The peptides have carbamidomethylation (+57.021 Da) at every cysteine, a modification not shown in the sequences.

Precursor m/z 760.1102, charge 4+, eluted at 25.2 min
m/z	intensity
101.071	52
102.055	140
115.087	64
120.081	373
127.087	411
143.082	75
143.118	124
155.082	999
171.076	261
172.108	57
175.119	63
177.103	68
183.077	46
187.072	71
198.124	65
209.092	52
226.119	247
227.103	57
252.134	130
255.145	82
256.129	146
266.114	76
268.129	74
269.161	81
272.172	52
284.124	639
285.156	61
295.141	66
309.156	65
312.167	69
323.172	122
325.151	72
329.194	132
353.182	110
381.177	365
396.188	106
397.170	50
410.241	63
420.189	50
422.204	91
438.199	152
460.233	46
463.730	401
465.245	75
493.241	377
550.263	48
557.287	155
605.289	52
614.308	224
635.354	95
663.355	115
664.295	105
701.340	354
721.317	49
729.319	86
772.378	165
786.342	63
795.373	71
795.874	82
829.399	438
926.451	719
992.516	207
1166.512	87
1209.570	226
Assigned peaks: 175.119 [y(1)], 272.172 [y(2)], 329.194 [y(3)], 460.233 [y(4)], 557.287 [y(5)], 614.308 [y(6)], 701.340 [y(7)], 255.145 [y(2)-NH3], 312.167 [y(3)-NH3], 143.118 [a(2)], 101.071 [imm. Q], 102.055 [imm. E], 120.081 [imm. F]
Matches:
1. GIPGPPGSPGPQGFQ(+0.98)GPPGEPGEPGSSGPMGPR	40%
2. GIPGPPGSPGPQ(+0.98)GFQGPPGEPGEPGSSGPMGPR	35%
3. GIPGPPGSPGPQGFQGPPGEPGEPGSSGPMGPR with an M+1 precursor	10%

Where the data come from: The enzyme used for digestion was trypsin. Instrument of acquisition: Q Exactive.